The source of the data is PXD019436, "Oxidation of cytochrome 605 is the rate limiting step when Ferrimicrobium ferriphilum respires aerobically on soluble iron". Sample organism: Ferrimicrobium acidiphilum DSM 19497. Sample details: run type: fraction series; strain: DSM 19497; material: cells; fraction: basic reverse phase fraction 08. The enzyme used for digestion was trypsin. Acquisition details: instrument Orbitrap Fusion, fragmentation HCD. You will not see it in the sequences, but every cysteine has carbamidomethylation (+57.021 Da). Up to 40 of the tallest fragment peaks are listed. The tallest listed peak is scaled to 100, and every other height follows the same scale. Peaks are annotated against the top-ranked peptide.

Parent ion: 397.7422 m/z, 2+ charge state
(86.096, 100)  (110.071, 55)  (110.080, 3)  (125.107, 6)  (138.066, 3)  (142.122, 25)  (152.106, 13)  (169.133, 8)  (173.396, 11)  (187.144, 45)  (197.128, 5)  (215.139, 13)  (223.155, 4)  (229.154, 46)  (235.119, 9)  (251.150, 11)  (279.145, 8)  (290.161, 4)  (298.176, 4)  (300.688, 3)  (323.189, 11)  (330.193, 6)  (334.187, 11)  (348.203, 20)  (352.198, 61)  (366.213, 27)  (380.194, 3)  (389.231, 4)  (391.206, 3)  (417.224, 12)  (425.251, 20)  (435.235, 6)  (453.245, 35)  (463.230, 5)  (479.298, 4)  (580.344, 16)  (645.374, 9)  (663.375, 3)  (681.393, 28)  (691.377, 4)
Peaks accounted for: y2 at 229.154, y3 at 366.213, y4 at 479.298, y5 at 580.344, y6 at 681.393, b2 at 215.139, y3-H2O at 348.203, b2-H2O at 197.128, b3-H2O at 298.176, b6-H2O at 645.374, b6-H2O 2+ at 323.189, a2 at 187.144, precursor-NH3 2+ at 389.231, int IH-CO at 223.155, int HP at 235.119, int IH at 251.150, int TIH-H2O at 334.187, int TIH at 352.198, int TTIH at 453.245, L/I immonium at 86.096, H immonium at 110.071
Candidate peptides:
1) LTTIHPI, probability 99%
Modified residues: none
Elemental formula: C37H63N9O10
Protein: NAD-specific glutamate dehydrogenase (gdhB, A0A0D8FYP6)
Protein positions: 143-149
Organism: Ferrimicrobium acidiphilum
Specificity: one end was not made by the enzyme